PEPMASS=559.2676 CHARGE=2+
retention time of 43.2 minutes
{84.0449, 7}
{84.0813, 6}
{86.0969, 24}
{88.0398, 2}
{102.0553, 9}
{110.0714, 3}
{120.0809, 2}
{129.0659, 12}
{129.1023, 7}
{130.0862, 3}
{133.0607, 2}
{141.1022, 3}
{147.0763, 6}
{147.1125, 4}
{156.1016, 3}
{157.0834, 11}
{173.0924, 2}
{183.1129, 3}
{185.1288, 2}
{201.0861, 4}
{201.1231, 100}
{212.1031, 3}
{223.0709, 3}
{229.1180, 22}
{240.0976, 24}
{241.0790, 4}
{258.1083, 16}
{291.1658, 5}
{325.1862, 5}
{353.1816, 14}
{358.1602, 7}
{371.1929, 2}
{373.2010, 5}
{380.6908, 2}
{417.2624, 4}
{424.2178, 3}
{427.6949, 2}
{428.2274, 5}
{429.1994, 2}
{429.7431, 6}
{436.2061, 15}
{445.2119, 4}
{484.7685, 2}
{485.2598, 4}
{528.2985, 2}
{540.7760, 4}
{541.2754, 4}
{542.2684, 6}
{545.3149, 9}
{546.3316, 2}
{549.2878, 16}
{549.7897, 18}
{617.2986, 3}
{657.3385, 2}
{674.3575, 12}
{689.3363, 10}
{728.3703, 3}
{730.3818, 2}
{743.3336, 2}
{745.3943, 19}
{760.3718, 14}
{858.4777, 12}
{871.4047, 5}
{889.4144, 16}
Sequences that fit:
* DIEAFNHGSK 99%
Modified residues: none
Error: +0.6 ppm
Matched intensity: 53%
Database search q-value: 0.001
Order not fixed by the main ion series: D1-I2, G8-S9
Peak identities: 84.04 is Imm-E-H2O, 84.08 is Imm-K-NH3, 86.10 is Imm-L/I, 88.04 is a1, 102.06 is Imm-E, 110.07 is Imm-H, 120.08 is Imm-F, 129.10 is y1-H2O, 130.09 is y1-NH3, 147.11 is y1, 173.09 is int. EA-CO, 201.09 is int. EA, 201.12 is a2, 229.12 is b2, 291.17 is y3, 358.16 is b3, 380.69 is y7++, 428.23 is y4, 429.20 is b4, 436.21 is y8-H2O++, 445.21 is y8++, 542.27 is y5, 689.34 is y6, 760.37 is y7, 871.40 is y8-H2O, 889.41 is y8

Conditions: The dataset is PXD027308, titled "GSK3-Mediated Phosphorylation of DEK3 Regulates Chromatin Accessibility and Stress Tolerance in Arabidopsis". Taxonomy: Arabidopsis thaliana. Conditions of this sample: material: seedling nuclei; time: 10 days old; genotype: DEK3 T313D-GFP (phospho-mimic); treatment: GFP immunoprecipitation; extract: anti-GFP pull-down of cross-linked nuclear extract. For digestion, trypsin was used. Tandem mass spectra were obtained on Q Exactive by means of HCD fragmentation.